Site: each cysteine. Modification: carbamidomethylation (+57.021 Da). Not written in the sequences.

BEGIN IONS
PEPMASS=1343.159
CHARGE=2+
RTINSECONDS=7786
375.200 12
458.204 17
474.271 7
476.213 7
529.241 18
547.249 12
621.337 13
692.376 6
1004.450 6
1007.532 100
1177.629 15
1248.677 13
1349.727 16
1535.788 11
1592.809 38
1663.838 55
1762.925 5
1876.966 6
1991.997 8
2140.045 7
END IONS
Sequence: EAGFAAFDNVAGGETAGIPFAAFVAER - very likely, 90%
Calculated mass: 2684.2871 Da | Matched intensity: 98% | Protein match: Orotate phosphoribosyltransferase (pyrE, A1BAI8) | Protein positions: 71-97 | Taxon: Paracoccus denitrificans | Neutral mass: 2684.303 Da | Residues whose order the peaks leave open: E1-A5, G13-E14, G17-I18, P19-A21, A25-R27
Peak annotations:
| m/z | ion |
|---|---|
| 1007.532 | y9 |
| 1663.838 | y17 |
| 1592.809 | y16 |
| 529.241 | b6-H2O |
| 458.204 | b5-H2O |
| 1349.727 | y13 |
| 1177.629 | y11 |
| 621.337 | y5 |
| 1248.677 | y12 |
| 375.200 | y3 |
| 547.249 | b6 |
| 1535.788 | y15 |
| 1991.997 | y20 |
| 476.213 | b5 |
| 474.271 | y4 |
| 1004.450 | b10-H2O |
| 1876.966 | y19 |
| 692.376 | y6 |
| 1762.925 | y18 |

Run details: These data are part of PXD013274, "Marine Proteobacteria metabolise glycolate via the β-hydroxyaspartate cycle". Derived from Paracoccus denitrificans PD1222. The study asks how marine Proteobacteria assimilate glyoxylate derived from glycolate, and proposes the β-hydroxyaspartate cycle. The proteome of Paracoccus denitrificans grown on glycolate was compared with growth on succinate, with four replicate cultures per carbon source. Conditions of this sample: strain: PD1222; material: cells; time: mid-exponential phase; extract: SDS lysate, tryptic peptides (SP3). Protease for the digest: trypsin. The experiment used Q Exactive as its mass spectrometer.